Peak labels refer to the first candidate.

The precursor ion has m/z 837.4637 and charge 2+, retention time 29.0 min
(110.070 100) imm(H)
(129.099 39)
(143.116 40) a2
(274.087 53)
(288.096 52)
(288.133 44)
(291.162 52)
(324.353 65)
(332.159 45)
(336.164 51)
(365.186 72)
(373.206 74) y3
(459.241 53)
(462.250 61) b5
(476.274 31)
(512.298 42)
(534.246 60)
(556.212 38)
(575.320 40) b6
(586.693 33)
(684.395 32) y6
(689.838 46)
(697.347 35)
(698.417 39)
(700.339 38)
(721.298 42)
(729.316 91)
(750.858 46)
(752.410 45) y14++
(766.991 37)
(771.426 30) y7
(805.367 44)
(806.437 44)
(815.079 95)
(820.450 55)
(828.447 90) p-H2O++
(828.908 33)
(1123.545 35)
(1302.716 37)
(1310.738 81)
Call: GLHGPLTLNSPLTPEK - good, 90%
Mods: none
Chemical formula: C75H124N20O23
Error: -1.2 ppm
Matched intensity: 25%
Cleavages seen: 6 of 15
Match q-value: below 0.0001
Taxon: Homo sapiens
Order taken from the database: G1-L2, H3-P5, T7-N9, P11-T13, P14-K16

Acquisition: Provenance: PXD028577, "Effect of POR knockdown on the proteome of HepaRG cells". Species: Homo sapiens. The sample: strain: HepaRG; material: differentiated HepaRG cells. The peptides result from digestion with trypsin. Data acquired on 6550 iFunnel Q-TOF LC/MS.